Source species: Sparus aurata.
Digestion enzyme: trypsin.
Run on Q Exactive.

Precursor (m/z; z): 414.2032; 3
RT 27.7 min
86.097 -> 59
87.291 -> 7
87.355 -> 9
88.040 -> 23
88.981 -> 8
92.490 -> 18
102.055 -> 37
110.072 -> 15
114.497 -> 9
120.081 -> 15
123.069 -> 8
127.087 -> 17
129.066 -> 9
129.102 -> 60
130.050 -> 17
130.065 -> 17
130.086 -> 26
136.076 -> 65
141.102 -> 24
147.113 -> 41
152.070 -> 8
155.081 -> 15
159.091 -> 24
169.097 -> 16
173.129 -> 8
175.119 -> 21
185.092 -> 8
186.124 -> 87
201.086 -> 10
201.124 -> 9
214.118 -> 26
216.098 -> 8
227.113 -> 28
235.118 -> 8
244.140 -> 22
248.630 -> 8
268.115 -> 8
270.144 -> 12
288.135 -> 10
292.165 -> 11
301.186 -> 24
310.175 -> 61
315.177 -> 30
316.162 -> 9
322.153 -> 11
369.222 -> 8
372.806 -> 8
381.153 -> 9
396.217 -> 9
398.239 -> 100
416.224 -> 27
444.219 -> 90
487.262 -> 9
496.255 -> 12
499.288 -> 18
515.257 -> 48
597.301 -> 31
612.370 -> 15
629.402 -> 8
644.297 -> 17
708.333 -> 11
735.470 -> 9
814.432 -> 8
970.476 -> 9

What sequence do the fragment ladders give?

From precursor m/z 414.2032 and charge 3+, the neutral mass comes to 1239.588 Da.

y ions: C-terminus first, starting mass water plus a proton (19.018):
y1 147.113: +128.095 = K
y2 310.175: +163.062 = Y
y3 496.255: +186.080 = W
y4 597.301: +101.046 = T
From: last y ion; to: whole peptide (MH+); difference: 643.29 = an unassigned stretch

b series, read from the N-terminus, starting from a proton (1.007):
b2 244.140: +243.133 = perhaps D + K, or R + S (order unknown)
b3 315.177: +71.037 = A
b4 444.219: +129.042 = E
b5 515.257: +71.038 = A
b6 644.297: +129.040 = E

The steps fix [243.133]AEAETWYK, where a mass stands for residues that they leave open.

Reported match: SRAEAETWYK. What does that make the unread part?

- SR: calculated 243.133, observed 243.133
Whole peptide: calculated 1239.588 Da, measured 1239.588.

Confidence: 99%
Identified fragments: 444.219 b4, 136.076 imm(Y), 310.175 y2, 129.102 y1-H2O, 515.257 b5, 147.113 y1, 102.055 imm(E), 597.301 y4, 315.177 b3, 227.113 b2-NH3, 416.224 a4, 130.086 y1-NH3, 159.091 imm(W), 244.140 b2, 644.297 b6, 496.255 y3, 292.165 y2-H2O, 708.333 y5-H2O, 487.262 a5, 248.630 y3²⁺